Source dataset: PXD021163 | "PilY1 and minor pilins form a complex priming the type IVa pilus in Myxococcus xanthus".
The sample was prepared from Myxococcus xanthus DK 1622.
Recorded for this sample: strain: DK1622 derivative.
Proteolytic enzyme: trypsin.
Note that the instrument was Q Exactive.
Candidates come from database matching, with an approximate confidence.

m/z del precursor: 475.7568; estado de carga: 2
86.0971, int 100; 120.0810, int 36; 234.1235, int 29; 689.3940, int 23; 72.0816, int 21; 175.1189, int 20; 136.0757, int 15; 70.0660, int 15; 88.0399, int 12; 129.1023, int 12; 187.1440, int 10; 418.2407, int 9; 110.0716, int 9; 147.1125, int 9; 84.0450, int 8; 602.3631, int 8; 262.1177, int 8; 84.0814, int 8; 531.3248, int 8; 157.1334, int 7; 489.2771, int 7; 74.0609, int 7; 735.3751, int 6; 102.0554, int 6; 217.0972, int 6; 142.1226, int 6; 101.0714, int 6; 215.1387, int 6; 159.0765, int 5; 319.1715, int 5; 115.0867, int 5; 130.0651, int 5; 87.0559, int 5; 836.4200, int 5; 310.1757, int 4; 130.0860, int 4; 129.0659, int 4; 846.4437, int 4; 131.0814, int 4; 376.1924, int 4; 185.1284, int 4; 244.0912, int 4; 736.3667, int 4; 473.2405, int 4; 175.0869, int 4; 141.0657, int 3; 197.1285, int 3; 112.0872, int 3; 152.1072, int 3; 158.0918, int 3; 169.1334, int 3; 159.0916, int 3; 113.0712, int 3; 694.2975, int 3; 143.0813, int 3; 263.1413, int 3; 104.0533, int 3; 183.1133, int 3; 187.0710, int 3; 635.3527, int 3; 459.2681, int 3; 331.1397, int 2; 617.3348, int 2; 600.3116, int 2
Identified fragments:
72.0816	imm. V
86.0971	imm. L/I
87.0559	a1
112.0872	imm. R-NH3
120.0810	imm. F
131.0814	int(SA-CO)
141.0657	int(SA-H2O)
157.1334	int(AI-CO)
158.0918	y1-NH3
159.0765	int(SA)
175.1189	y1
185.1284	int(AI)
234.1235	a2
262.1177	b2
319.1715	y3
331.1397	b3-H2O
418.2407	y4
531.3248	y5
602.3631	y6
689.3940	y7
Candidates, best first:
  NFSAIVSGR, 0.99
PTMs: none | Calculated mass: 949.4981 Da | Error: +1.0 ppm | Explained intensity: 56% | Bond coverage: 6 of 8 | Protein: Monooxygenase, flavin-binding family (MXAN_2872, Q1D8E0) | Position in protein: 304-312